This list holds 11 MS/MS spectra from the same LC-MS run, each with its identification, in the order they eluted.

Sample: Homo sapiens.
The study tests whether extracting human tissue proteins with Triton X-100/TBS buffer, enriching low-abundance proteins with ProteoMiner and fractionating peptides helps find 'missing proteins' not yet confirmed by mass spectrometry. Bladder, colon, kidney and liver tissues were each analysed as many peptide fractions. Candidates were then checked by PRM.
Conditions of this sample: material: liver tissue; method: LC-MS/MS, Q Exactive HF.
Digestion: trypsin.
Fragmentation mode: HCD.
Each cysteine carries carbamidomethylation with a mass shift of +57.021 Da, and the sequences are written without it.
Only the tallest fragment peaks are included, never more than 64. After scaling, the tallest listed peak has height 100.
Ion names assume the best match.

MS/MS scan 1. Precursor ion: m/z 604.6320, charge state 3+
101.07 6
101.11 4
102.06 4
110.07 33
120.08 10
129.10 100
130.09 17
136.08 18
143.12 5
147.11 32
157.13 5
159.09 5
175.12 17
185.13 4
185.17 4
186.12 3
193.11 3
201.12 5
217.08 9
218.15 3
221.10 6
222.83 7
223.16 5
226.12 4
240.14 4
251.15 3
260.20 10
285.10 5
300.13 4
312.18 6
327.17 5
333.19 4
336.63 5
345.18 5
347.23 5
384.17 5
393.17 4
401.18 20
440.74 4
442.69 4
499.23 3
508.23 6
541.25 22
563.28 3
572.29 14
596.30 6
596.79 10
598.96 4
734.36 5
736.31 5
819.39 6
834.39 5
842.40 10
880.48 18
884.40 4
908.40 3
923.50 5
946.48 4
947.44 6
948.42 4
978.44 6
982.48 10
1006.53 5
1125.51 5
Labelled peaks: 129.10 is y1-H2O, 147.11 is y1, 130.09 is y1-NH3, 120.08 is F immonium, 842.40 is y13++, 978.44 is y7, 159.09 is W immonium, 736.31 is y5, 327.17 is b3-H2O, 1125.51 is y8, 734.36 is y11++, 345.18 is b3, 333.19 is y2, 101.11 is a1, 102.06 is E immonium, 598.96 is p-NH3+++
First choice: KSEVDKFNKENCWK
Probability correct: 0.99

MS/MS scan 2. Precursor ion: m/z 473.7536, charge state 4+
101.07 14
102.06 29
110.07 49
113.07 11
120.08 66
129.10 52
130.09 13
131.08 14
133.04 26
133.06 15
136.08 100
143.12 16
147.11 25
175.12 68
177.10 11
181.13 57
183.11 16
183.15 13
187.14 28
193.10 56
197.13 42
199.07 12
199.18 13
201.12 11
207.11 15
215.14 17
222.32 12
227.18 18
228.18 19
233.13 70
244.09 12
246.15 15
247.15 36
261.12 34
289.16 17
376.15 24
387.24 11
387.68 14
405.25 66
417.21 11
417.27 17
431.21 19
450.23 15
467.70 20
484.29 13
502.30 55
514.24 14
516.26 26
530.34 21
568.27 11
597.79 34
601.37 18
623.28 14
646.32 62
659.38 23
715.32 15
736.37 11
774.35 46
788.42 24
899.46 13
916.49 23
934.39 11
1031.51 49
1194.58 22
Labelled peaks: 136.08 is Y immonium, 175.12 is y1, 405.25 is b3, 646.32 is y10++, 502.30 is b4, 1031.51 is y8, 597.79 is y9++, 102.06 is E immonium, 516.26 is y8++, 788.42 is y6, 376.15 is internal PYD, 659.38 is y5, 916.49 is y7, 1194.58 is y9, 530.34 is y4, 431.21 is y10+++, 601.37 is b5, 289.16 is y2, 450.23 is y7-NH3++, 101.07 is Q immonium, 899.46 is y7-NH3, 484.29 is b4-H2O, 387.24 is b3-H2O
First choice: KIYPVPYDQEELKNR
Probability correct: 0.99

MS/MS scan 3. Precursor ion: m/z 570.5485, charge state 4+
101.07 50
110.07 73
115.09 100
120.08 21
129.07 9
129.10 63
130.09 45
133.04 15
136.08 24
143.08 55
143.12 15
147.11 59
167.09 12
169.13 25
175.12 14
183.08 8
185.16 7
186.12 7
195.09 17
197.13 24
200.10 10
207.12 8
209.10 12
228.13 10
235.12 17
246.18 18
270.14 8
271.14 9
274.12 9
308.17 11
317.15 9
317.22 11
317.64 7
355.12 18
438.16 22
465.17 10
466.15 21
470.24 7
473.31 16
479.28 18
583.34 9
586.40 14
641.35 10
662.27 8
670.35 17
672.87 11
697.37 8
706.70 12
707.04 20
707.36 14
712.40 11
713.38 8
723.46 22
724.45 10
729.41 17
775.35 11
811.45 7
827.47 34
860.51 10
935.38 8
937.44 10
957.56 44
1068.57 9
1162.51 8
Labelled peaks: 115.09 is a2, 110.07 is H immonium, 129.10 is y1-H2O, 147.11 is y1, 143.08 is b2, 101.07 is Q immonium, 130.09 is y1-NH3, 957.56 is y9, 827.47 is y15++, 169.13 is internal PV-CO, 197.13 is internal PV, 723.46 is y7, 246.18 is y2, 355.12 is internal CGH, 479.28 is y9++, 195.09 is internal GH, 235.12 is internal HP, 729.41 is y13++, 473.31 is y5, 133.04 is C(cam) immonium, 586.40 is y6, 167.09 is internal GH-CO, 672.87 is y12++, 317.22 is y3, 308.17 is internal HIG, 860.51 is y8, 200.10 is internal AQ, 228.13 is internal VQ, 274.12 is internal LC, 271.14 is b3, 207.12 is internal HP-CO, 697.37 is internal PVLCVQ, 470.24 is internal PVLC
First choice: AAQCGHPVLCVQPHHIGVAVK isolated at M+1
Probability correct: 0.90

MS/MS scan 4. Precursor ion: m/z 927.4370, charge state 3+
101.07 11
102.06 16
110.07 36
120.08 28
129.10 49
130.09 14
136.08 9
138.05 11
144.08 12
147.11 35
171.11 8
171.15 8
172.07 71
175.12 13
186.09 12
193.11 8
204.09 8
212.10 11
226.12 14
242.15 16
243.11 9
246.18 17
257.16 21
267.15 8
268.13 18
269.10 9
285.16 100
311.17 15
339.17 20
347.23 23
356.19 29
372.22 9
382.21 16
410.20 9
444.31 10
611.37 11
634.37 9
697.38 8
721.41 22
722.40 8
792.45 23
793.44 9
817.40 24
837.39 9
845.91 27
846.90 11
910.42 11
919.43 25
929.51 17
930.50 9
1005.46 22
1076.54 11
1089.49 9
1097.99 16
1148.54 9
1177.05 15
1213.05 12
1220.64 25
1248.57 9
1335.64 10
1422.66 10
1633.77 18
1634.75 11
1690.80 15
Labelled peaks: 285.16 is b3, 172.07 is b2, 129.10 is y1-H2O, 110.07 is H immonium, 147.11 is y1, 356.19 is b4, 120.08 is F immonium, 845.91 is y17++, 1220.64 is y12, 919.43 is y18++, 817.40 is y16++, 347.23 is y3, 792.45 is y8, 721.41 is y7, 1005.46 is y20++, 257.16 is a3, 339.17 is b4-NH3, 1633.77 is y16, 268.13 is b3-NH3, 929.51 is y9, 246.18 is y2, 242.15 is internal GLA, 1097.99 is y22++, 1690.80 is y17, 1177.05 is y24++, 130.09 is y1-NH3, 186.09 is internal GQ, 144.08 is a2, 101.07 is Q immonium, 212.10 is internal PN, 910.42 is y18-H2O++, 1335.64 is y13, 1422.66 is y14, 1089.49 is b12, 410.20 is b5-NH3, 243.11 is internal GQG, 837.39 is y17-NH3++, 634.37 is y6, 1148.54 is y23++, 171.11 is internal GL, 267.15 is b3-H2O
First choice: NGLAAGTGQGDFGPNSDGSFHASSSLTVK isolated at M+1
Probability correct: 0.90

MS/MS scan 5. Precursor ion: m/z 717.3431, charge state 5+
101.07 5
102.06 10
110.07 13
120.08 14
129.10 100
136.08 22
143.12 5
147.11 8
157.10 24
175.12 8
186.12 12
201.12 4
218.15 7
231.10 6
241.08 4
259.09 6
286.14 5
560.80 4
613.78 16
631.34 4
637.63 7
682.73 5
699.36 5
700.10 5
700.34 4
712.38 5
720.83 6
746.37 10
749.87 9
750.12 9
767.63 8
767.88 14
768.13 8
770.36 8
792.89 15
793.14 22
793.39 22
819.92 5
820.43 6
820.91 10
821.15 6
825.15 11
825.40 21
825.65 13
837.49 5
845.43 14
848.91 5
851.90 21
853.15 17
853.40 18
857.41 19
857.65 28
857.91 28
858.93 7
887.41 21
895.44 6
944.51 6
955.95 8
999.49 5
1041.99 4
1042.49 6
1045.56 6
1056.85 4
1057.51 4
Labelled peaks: 129.10 is a2, 157.10 is b2, 793.39 is b15-NH3++ iso1, 136.08 is Y immonium, 851.90 is y13++, 887.41 is y14++, 613.78 is y9++, 792.89 is b15-NH3++, 110.07 is H immonium, 102.06 is E immonium, 770.36 is y12++, 175.12 is y1, 955.95 is y15++, 637.63 is y15+++, 720.83 is y11++, 1042.49 is y17++ iso1, 999.49 is y25+++, 286.14 is b3, 1041.99 is y17++, 1056.85 is y27+++
First choice: GVEETAAECRKLGVTAHAYVVDCSNREEIYR
Probability correct: 0.90

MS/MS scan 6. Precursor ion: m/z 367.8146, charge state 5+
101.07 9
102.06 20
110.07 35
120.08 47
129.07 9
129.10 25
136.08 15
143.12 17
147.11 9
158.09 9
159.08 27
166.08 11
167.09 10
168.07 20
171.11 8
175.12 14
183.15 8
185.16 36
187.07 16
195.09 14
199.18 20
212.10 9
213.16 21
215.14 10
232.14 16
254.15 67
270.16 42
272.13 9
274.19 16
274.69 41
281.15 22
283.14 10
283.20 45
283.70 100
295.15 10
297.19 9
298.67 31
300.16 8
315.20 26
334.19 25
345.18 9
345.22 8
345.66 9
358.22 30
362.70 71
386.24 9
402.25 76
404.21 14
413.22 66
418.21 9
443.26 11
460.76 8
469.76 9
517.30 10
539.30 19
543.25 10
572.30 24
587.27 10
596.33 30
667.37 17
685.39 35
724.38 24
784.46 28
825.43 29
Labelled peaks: 402.25 is y4, 362.70 is y8++, 413.22 is y9++, 270.16 is y5++, 185.16 is internal IV-CO, 685.39 is b7, 110.07 is H immonium, 298.67 is y6++, 596.33 is y6, 825.43 is y9, 784.46 is b8, 159.08 is internal TG, 315.20 is b3, 334.19 is y7++, 572.30 is b6, 724.38 is y8, 213.16 is internal IV, 102.06 is E immonium, 539.30 is y5, 143.12 is internal VA-CO, 667.37 is y7, 187.07 is internal GE, 232.14 is y2, 195.09 is internal GH, 175.12 is y1, 404.21 is y9-H2O++, 443.26 is b5, 517.30 is y11-H2O++, 215.14 is internal IT, 167.09 is internal GH-CO, 297.19 is b3-H2O, 469.76 is y10++, 129.07 is internal AG, 158.09 is y1-NH3, 101.07 is internal AG-CO, 386.24 is b4, 171.11 is internal VA, 460.76 is y10-H2O++, 345.22 is y3, 300.16 is internal GEI
First choice: KSVAGEIVLITGAGHGIGR
Probability correct: 0.99

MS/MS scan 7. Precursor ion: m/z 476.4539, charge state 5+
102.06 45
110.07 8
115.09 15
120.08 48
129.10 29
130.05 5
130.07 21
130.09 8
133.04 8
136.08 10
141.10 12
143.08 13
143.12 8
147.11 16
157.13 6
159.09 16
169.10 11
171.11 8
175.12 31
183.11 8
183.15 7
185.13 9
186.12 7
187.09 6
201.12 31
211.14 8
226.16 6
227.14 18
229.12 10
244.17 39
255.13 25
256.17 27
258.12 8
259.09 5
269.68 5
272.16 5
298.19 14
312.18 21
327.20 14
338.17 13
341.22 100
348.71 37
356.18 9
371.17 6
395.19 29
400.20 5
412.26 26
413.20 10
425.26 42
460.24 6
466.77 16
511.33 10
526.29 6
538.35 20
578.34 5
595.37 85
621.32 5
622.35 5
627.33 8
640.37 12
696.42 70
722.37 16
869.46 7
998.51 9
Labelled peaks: 341.22 is y3, 102.06 is E immonium, 244.17 is y2, 129.10 is y1-H2O, 256.17 is b3, 412.26 is y4, 227.14 is y2-NH3, 147.11 is y1, 159.09 is W immonium, 115.09 is a2, 327.20 is b4, 143.08 is b2, 640.37 is y6, 511.33 is y5, 133.04 is C(cam) immonium, 171.11 is y3++, 130.09 is y1-NH3, 226.16 is y2-H2O, 622.35 is y6-H2O
First choice: AAIAWEAGKPLCIEEVEVAPPK
Probability correct: 0.90

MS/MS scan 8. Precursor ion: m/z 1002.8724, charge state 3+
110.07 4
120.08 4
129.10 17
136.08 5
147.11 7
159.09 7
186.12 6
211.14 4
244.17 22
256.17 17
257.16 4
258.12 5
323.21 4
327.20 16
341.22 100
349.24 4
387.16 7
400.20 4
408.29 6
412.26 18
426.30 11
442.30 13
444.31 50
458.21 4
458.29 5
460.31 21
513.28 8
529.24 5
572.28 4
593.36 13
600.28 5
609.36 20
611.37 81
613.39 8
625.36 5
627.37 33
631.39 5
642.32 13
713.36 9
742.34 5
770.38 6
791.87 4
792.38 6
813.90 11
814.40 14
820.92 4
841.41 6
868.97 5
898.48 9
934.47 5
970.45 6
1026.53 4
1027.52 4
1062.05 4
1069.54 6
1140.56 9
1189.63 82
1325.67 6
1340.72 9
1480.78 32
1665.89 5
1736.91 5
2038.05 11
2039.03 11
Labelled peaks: 341.22 is y3, 1189.63 is y22++, 611.37 is b5-H2O, 1480.78 is y13, 244.17 is y2, 412.26 is y4, 256.17 is y5++, 129.10 is y1-H2O, 327.20 is internal AAIA, 147.11 is y1, 387.16 is internal AWE, 159.09 is W immonium, 186.12 is internal GK, 1665.89 is y15, 258.12 is internal AW, 1736.91 is y16, 868.97 is y16++, 742.34 is internal PLCIEE, 323.21 is y3-H2O, 1062.05 is y19++, 1026.53 is y18++, 257.16 is internal AGK, 211.14 is internal PL
First choice: VIKCKAAIAWEAGKPLCIEEVEVAPPK
Probability correct: 0.90

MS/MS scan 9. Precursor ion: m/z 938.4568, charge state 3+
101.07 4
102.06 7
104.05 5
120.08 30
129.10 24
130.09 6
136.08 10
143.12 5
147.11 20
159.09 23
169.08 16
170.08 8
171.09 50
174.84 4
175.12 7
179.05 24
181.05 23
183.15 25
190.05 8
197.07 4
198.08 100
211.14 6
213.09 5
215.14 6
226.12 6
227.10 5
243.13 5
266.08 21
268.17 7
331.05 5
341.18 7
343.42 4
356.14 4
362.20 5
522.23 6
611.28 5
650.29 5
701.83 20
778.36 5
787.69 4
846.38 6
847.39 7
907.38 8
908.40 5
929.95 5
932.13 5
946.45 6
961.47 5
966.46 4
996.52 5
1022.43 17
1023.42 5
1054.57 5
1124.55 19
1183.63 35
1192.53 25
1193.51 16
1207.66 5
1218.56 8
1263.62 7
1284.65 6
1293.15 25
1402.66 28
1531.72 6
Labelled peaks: 1402.66 is y12, 1293.15 is y23++, 1192.53 is y10, 129.10 is y1-H2O, 159.09 is W immonium, 701.83 is y12++, 147.11 is y1, 1022.43 is y8, 907.38 is y7, 102.06 is E immonium, 268.17 is internal PLG, 522.23 is y4, 130.09 is y1-NH3, 1531.72 is y13, 1284.65 is y23-NH3++, 650.29 is y5, 362.20 is y3, 778.36 is y6, 101.07 is Q immonium
First choice: (ac)-WLSTRPEVASIEPLGLDEQQCSQK
Probability correct: 0.90

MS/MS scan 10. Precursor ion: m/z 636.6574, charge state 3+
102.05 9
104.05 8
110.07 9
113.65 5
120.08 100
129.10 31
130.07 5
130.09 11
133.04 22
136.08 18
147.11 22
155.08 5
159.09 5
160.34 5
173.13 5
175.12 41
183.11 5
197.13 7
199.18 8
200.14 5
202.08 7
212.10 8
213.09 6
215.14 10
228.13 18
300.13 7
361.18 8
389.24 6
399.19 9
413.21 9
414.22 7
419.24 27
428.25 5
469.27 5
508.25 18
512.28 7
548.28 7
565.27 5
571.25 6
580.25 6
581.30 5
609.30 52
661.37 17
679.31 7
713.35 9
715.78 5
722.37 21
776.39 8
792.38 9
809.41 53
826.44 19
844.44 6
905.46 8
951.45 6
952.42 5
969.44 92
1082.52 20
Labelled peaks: 120.08 is F immonium, 969.44 is y8, 809.41 is y7, 609.30 is y5, 175.12 is y1, 133.04 is C(cam) immonium, 722.37 is y6, 1082.52 is y9, 826.44 is b8, 508.25 is y4, 228.13 is b2, 215.14 is internal IT, 713.35 is b7, 102.05 is E immonium, 792.38 is y7-NH3, 413.21 is b4, 399.19 is internal NNAV, 361.18 is y3, 512.28 is b5, 300.13 is internal NNA, 202.08 is internal SN, 197.13 is internal IT-H2O, 200.14 is a2, 952.42 is y8-NH3, 428.25 is internal SNII, 581.30 is b6-H2O
First choice: INNAVSNIICSITFGER
Probability correct: 0.99

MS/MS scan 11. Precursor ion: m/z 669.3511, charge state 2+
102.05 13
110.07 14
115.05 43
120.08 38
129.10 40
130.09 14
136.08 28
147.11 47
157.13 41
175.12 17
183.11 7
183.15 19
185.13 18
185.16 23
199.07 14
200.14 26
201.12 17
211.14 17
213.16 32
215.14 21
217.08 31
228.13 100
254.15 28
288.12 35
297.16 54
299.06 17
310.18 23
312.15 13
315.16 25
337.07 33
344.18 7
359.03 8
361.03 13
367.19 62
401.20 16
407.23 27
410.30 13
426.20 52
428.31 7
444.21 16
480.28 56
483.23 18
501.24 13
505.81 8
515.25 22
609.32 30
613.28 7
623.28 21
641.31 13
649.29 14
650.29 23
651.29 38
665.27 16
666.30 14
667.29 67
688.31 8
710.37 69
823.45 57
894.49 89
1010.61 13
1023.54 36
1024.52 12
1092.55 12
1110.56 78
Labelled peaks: 228.13 is b2, 894.49 is y8, 1110.56 is y10, 710.37 is y6, 367.19 is y3, 823.45 is y7, 480.28 is y4, 297.16 is b3-H2O, 426.20 is b4-H2O, 147.11 is y1, 115.05 is b1, 157.13 is internal AL-CO, 129.10 is y1-H2O, 1023.54 is y9, 288.12 is internal SEA, 217.08 is internal SE, 609.32 is y5, 136.08 is Y immonium, 200.14 is a2, 315.16 is b3, 310.18 is y2, 515.25 is b5, 215.14 is internal LT, 185.13 is internal AL, 201.12 is internal LS, 444.21 is b4, 401.20 is internal LSEA, 199.07 is internal SE-H2O, 130.09 is y1-NH3, 102.05 is E immonium, 1092.55 is y10-H2O, 344.18 is internal LTE, 183.11 is internal LS-H2O
First choice: (carb)-ALSEALTELGYK
Probability correct: 0.99